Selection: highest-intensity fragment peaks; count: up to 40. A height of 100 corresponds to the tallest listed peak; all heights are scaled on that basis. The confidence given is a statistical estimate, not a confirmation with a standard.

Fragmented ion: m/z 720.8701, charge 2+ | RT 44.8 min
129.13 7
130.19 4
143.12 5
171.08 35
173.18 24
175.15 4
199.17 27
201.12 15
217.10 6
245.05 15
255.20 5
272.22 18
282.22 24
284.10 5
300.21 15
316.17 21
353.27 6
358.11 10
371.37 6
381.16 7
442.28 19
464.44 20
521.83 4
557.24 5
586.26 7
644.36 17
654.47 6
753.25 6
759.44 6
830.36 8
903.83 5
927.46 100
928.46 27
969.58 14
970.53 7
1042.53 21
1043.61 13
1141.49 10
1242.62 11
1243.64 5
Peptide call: VVTVDPADSDAVPR 99%
Modifications: none | Precursor mass error: +0.0 ppm | Explained intensity: 73% | Backbone bonds with an ion: 10 of 13 | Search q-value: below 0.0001 | From protein: Aminoglycoside phosphotransferase (MSMEG_0270, A0QP47) | Position in protein: 91-104 | Order not fixed by the main ion series: A11-P13
Fragment matches: [(175.15, "y1"), (442.28, "y4"), (557.24, "y5"), (644.36, "y6"), (759.44, "y7"), (830.36, "y8"), (927.46, "y9"), (464.44, "y9²⁺"), (1042.53, "y10"), (521.83, "y10²⁺"), (1141.49, "y11"), (1242.62, "y12"), (199.17, "b2"), (300.21, "b3"), (255.20, "y2-NH3"), (353.27, "y3-H2O"), (282.22, "b3-H2O"), (381.16, "b4-H2O"), (171.08, "a2"), (654.47, "a7"), (272.22, "y2 or a3"), (928.46, "y9 13C"), (1043.61, "y10 13C"), (1243.64, "y12 13C")]

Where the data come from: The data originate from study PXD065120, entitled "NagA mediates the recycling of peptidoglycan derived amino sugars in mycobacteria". The sample was sourced from Mycolicibacterium smegmatis. Sample conditions: material: whole cells; medium: Middlebrook 7H9; time: mid-exponential phase (OD600 0.8); genotype: nagA deletion mutant. The digestion used trypsin. Mass spectrometer used: Orbitrap Fusion. The fragment scans are low resolution (about ±0.5 m/z).